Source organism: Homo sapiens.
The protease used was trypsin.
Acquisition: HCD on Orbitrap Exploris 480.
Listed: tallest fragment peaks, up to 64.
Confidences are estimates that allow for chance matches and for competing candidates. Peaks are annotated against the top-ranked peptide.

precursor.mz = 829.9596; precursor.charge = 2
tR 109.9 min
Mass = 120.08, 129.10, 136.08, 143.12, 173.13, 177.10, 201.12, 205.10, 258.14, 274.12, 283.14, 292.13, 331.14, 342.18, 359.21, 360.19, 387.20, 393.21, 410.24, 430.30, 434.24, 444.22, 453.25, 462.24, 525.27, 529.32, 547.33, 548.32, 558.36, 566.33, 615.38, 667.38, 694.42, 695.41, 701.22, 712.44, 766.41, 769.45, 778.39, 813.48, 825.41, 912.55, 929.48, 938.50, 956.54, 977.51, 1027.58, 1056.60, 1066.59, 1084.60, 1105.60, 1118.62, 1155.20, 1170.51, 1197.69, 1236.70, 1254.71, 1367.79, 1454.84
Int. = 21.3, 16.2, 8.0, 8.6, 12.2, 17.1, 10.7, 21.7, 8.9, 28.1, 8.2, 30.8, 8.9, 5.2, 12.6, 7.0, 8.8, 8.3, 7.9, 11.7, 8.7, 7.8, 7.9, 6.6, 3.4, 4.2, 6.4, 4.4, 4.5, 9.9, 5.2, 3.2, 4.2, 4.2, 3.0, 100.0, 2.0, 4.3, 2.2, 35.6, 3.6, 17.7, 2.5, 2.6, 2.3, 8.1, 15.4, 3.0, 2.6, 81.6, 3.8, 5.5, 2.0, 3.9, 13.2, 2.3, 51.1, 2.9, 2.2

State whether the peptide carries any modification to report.
No, none to report.

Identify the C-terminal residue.
Lysine, K.

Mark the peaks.
430.30 y4; 558.36 y5; 615.38 y6; 712.44 y7; 813.48 y8; 912.55 y9; 1027.58 y10; 1084.60 y11; 1197.69 y12; 1254.71 y13; 1367.79 y14; 205.10 b2; 292.13 b3; 462.24 b5; 129.10 y1-18; 695.41 y7-17; 1066.59 y11-18; 1236.70 y13-18; 274.12 b3-18; 387.20 b4-18; 444.22 b5-18; 929.48 b10-18; 177.10 a2; 434.24 a5; 173.13 internal SI-28; 201.12 internal SI; 258.14 internal SIG; 283.14 internal PGQ; 453.25 internal PGQGL; 566.33 internal PGQGLL; 120.08 F immonium

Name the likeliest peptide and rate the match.
GFSIGIGDVTPGQGLLK
Conf.: very high

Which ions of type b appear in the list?
b2, b3 and b5.